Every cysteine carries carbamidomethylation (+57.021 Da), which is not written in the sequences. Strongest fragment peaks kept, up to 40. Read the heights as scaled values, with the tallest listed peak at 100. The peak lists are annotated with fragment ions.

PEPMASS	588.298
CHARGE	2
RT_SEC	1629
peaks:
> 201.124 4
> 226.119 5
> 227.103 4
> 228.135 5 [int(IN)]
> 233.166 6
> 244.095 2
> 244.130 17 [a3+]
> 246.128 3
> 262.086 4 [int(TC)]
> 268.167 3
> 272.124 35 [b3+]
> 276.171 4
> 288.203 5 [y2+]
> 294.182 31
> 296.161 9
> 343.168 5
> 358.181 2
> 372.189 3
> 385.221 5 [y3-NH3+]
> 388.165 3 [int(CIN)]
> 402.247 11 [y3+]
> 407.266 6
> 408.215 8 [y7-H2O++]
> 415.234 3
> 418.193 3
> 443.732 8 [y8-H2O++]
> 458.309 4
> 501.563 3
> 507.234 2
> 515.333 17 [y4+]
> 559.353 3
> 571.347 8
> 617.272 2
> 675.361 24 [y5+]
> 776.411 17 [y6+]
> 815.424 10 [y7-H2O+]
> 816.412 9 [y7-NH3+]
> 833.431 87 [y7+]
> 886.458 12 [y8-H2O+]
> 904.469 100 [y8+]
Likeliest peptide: DGVAGTCINIR (99%)
Elemental formula: C47H82N16O17S; Calculated monoisotopic mass: 1174.5765 Da; Bonds covered: 7 of 10; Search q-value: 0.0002; Organism: Galleria mellonella; Residues the ladder does not order: D1-V3, I10-R11

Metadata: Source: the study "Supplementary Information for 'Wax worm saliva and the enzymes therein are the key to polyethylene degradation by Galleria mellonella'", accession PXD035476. The sample was prepared from Galleria mellonella. The sample: material: saliva; time: larva; medium: beeswax. Proteolysis was carried out with trypsin. Acquired on Q Exactive HF.